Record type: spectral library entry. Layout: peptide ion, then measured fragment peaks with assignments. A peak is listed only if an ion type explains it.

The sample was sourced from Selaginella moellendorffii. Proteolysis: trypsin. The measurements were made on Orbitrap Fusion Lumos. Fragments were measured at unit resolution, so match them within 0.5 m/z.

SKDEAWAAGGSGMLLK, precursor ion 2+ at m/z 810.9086
531.5 ... 21 b5
699.4 ... 26 b6-H2O
705.7 ... 34 y7
717.6 ... 56 b6
762.6 ... 90 y8
763.6 ... 29 y8 isotope
770.6 ... 39 b7-H2O
788.6 ... 59 b7
789.6 ... 32 b7 isotope
833.7 ... 82 y9
834.7 ... 31 y9 isotope
859.6 ... 49 b8
904.7 ... 94 y10
905.7 ... 48 y10 isotope
1090.8 ... 100 y11
1091.8 ... 39 y11 isotope
1161.8 ... 44 y12
1162.8 ... 21 y12 isotope
1406.1 ... 35 y14
1407.0 ... 20 y14 isotope
Estimated confidence: 99%